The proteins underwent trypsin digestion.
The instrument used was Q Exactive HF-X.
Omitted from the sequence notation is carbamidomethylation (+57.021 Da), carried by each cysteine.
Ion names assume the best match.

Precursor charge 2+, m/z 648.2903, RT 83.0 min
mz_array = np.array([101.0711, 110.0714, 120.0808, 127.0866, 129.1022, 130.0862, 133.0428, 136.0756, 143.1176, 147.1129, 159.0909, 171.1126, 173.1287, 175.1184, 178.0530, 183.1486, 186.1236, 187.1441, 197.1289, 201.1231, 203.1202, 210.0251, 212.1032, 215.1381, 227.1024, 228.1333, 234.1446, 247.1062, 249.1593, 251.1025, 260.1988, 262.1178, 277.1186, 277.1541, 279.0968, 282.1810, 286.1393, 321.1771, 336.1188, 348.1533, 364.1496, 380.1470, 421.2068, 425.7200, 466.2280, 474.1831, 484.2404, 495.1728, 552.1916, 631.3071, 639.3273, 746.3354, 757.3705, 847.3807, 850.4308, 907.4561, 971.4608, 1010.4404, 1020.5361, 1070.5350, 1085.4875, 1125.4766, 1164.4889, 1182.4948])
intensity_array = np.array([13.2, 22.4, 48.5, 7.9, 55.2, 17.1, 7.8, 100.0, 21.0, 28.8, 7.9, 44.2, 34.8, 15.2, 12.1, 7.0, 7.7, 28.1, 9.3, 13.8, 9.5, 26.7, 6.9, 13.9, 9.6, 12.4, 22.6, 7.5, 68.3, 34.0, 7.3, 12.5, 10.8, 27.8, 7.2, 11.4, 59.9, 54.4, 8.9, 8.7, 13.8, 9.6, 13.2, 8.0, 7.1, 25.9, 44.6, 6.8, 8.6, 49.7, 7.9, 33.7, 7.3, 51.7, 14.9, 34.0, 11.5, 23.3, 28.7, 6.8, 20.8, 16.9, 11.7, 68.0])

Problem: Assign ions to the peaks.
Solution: 147.11 [y1 +K], 234.14 [y2 +S], 321.18 [y3 +S], 484.24 [y4 +Y], 631.31 [y5 +F], 746.34 [y6 +D], 847.38 [y7 +T], 1010.44 [y8 +Y], 1125.48 [y9 +D], 1182.49 [y10 +G], 171.11 [b2 +IG], 286.14 [b3 +D], 129.10 [y1-H2O], 130.09 [y1-NH3], 466.23 [y4-H2O], 1164.49 [y10-H2O], 143.12 [a2], 251.10 [int(YS)], 279.10 [int(DY)], 336.12 [int(GDY)], 364.15 [int(TDF)], 380.15 [int(DYT)], 495.17 [int(DYTD)], 120.08 [immonium F], 136.08 [immonium Y]

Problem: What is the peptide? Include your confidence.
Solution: IGDYTDFYSSK, probability 99%

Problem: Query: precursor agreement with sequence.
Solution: The m/z calculates to 648.2932, so the error is -4.4 ppm.